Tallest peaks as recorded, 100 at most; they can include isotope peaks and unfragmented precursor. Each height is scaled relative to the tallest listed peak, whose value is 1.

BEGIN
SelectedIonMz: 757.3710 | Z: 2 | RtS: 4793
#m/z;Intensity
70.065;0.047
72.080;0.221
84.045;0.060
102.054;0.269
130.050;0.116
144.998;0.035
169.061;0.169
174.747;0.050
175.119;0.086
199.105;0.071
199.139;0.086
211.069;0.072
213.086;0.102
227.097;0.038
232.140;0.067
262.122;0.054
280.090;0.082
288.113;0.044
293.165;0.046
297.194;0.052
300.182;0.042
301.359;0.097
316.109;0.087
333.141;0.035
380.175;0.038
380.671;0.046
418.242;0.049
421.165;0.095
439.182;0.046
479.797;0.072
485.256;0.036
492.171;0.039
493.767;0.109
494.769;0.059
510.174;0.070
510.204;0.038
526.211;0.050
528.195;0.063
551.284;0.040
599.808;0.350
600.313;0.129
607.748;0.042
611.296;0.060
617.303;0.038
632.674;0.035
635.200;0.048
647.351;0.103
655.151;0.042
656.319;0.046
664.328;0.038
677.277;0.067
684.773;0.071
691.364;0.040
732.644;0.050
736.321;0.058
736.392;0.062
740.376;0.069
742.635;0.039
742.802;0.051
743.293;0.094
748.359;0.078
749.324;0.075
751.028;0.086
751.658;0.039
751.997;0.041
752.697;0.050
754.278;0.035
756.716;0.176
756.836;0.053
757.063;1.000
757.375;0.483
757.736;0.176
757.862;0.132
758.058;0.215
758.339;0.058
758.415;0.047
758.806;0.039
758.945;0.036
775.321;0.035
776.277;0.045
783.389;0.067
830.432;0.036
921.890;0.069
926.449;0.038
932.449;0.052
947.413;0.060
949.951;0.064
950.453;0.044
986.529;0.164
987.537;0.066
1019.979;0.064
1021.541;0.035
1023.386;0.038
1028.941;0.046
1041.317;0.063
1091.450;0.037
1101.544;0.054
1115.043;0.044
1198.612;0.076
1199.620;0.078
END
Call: EGEPDPEIMDIIR (fairly confident, 90%)
Formula: C64H104N16O24S
Calculated monoisotopic mass: 1512.7130 Da
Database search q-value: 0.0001
Source protein: Hydantoinase B/oxoprolinase family protein (hyuB, I3R9W5)
Residues: 161-173
Taxon: Haloferax mediterranei
Stretches of unproven order: E1-G2, P6-E7, M9-I12
Labelled peaks: 70.065 [imm. P], 84.045 [imm. E-H2O], 102.054 [a1], 169.061 [b2-H2O], 175.119 [y1], 288.113 [a3], 316.109 [b3], 439.182 [int EPDP], 485.256 [y8-NH3^2], 493.767 [y8^2], 510.174 [b5-H2O], 528.195 [b5], 551.284 [y9^2], 599.808 [y10^2], 600.313 [y10^2 13C], 647.351 [y5], 664.328 [y11^2], 748.359 [prec-H2O^2], 754.278 [b7], 986.529 [y8], 987.537 [y8 13C], 1101.544 [y9], 1198.612 [y10], 1199.620 [y10 13C]

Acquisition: Sample from Haloferax mediterranei ATCC 33500. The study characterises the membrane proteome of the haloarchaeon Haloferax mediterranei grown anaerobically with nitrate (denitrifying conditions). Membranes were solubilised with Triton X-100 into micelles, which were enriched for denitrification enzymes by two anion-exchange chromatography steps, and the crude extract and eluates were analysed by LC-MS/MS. The sample: strain: R-4 (ATCC 33500); material: membrane fraction (detergent micelles); genotype: wild type; treatment: anaerobic with 50 mM nitrate (denitrifying); time: 6 days anaerobic incubation; medium: 20% salt water with 0.5% yeast extract; extract: Triton X-100 solubilised membrane proteins; method: reversed-phase peptide LC, positive ESI QTOF, Auto MS/MS. Digested with trypsin. Tandem mass spectra were obtained by CID.